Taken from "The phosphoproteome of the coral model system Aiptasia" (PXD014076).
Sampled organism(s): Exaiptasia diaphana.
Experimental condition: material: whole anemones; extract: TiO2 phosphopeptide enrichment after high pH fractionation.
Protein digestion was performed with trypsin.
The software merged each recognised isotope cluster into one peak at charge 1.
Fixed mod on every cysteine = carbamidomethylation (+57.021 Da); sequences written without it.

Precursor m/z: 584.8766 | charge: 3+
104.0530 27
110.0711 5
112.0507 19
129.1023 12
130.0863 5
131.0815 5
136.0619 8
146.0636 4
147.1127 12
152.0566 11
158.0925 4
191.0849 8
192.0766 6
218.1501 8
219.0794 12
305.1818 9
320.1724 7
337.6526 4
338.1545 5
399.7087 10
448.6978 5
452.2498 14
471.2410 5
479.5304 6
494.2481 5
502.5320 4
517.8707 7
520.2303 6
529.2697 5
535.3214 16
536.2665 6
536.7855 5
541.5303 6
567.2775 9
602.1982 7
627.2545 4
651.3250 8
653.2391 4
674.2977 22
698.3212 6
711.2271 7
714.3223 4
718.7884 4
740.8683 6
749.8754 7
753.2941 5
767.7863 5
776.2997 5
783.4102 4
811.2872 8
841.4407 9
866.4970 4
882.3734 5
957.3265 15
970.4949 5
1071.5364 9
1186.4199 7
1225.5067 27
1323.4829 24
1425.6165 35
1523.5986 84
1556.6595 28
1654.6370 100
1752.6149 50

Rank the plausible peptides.
MSLHS(+79.97)HDS(+79.97)MDFSAK
Assignment confidence: almost certain

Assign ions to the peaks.
147.1127 -> y1 +K; 218.1501 -> y2 +A; 305.1818 -> y3 +S; 452.2498 -> y4 +F; 567.2775 -> y5 +D; 698.3212 -> y6 +M; 711.2271 -> y11^2+; 811.2872 -> y13^2+ +SL; 219.0794 -> b2 +MS; 129.1023 -> y1-H2O; 130.0863 -> y1-NH3; 882.3734 -> y8-H3PO4; 1186.4199 -> y10-H3PO4; 1323.4829 -> y11-H3PO4; 718.7884 -> y12-H3PO4^2+; 1523.5986 -> y13-H3PO4; 338.1545 -> b6-H3PO4^2+; 957.3265 -> b8-H3PO4; 602.1982 -> b10-H3PO4^2+; 191.0849 -> a2; 1752.6149 -> parent; 104.0530 -> imm. M; 110.0711 -> imm. H

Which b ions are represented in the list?
b2.

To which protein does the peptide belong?
Calcium-transporting ATPase (A0A913YNT4), residues 11 to 24; number of other genes with the same peptide: 2.